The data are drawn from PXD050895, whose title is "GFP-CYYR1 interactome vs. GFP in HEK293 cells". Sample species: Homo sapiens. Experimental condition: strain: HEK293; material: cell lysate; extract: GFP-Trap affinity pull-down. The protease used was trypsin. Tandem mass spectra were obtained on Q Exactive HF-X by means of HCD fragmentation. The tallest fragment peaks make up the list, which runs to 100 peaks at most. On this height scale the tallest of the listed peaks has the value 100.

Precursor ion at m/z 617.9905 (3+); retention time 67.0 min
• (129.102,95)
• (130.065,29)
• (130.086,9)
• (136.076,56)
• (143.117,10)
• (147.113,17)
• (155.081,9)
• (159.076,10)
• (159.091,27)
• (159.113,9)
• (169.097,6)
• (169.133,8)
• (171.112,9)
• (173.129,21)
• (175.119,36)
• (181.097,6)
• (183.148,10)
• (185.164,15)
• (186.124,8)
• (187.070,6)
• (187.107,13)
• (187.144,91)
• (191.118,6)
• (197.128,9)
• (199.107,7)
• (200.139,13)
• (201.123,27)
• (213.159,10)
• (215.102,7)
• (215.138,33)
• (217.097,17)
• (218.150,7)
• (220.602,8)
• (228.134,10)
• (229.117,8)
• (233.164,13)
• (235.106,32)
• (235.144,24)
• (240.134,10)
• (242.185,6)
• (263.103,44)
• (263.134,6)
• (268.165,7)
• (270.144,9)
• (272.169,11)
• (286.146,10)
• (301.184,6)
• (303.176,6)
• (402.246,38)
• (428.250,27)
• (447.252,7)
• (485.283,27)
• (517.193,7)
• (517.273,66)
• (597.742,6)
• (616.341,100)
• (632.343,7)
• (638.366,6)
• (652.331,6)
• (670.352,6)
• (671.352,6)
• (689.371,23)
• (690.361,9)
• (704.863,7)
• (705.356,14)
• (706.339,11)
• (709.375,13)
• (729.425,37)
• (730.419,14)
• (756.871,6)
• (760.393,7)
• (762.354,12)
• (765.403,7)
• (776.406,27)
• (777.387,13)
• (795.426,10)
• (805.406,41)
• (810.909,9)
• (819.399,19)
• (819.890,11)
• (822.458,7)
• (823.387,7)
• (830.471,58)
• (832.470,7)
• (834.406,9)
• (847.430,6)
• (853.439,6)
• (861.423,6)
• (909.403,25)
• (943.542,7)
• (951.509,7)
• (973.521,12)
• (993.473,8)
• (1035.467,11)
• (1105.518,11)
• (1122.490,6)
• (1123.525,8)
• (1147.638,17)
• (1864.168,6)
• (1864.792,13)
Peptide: FDADQKGFITIVDVQR
Probability: 99%
Modified residues: none; Chemical formula: C83H130N22O26; Calculated mass: 1850.9527 Da; Precursor error: -1.6 ppm; Matched intensity: 31%; Bonds covered: 11 of 15; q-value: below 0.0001; Protein match: Glycerol-3-phosphate dehydrogenase, mitochondrial (GPD2, P43304); Protein positions: 635-650
Matched peaks: {"y1": 175.12, "a2": 235.11, "b2": 263.10, "y2-NH3": 286.15, "y2": 303.18, "y3": 402.25, "y4": 517.27, "y5": 616.34, "y11++": 638.37, "y6": 729.43, "y14++": 795.43, "y7": 830.47, "b8": 909.40, "y8": 943.54, "b10-H2O": 1105.52, "b10": 1123.53, "y10": 1147.64}